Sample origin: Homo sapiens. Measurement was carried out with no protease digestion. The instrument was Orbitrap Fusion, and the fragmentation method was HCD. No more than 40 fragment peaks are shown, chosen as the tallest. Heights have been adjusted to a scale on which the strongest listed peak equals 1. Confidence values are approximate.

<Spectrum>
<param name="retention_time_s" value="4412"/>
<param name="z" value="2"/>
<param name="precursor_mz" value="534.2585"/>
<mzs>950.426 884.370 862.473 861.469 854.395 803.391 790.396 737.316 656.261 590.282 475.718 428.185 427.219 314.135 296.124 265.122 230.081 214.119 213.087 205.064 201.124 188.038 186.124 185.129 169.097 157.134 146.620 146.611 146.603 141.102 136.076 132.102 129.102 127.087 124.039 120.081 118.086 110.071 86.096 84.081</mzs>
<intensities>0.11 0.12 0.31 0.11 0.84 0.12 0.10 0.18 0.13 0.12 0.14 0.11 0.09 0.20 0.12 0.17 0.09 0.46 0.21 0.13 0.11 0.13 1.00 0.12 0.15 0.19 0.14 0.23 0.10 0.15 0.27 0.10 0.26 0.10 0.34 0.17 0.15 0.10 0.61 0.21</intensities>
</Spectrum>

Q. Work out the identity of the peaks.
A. 118.086 y1 +V, 265.122 y2 +M[Oxidation], 428.185 y3 +Y, 854.395 y7, 214.119 b2 +NV, 803.391 b7, 950.426 b8 +M[Oxidation], 201.124 y2-64, 790.396 y7-64, 186.124 a2, 213.087 int(PD), 296.124 int(PDT-18), 314.135 int(PDT), 427.219 int(PDTL), 590.282 int(PDTLY), 737.316 int(PDTLYM[Oxidation]), 86.096 imm. L/I, 136.076 imm. Y

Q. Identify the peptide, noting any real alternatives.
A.
1. NVPDTLYM[Oxidation]V, very strong

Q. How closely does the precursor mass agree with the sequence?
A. The theoretical value, m/z 534.2575, yields a relative error of +1.8 ppm.

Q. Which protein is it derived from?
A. BTB/POZ domain-containing protein 7 (BTBD7, Q9P203), residues 607 to 615.

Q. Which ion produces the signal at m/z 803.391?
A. The peak at m/z 803.391 is assigned to b7, which represents the first 7 residues (NVPDTLY), charge 1+.

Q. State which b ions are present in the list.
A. b2, b7 and b8.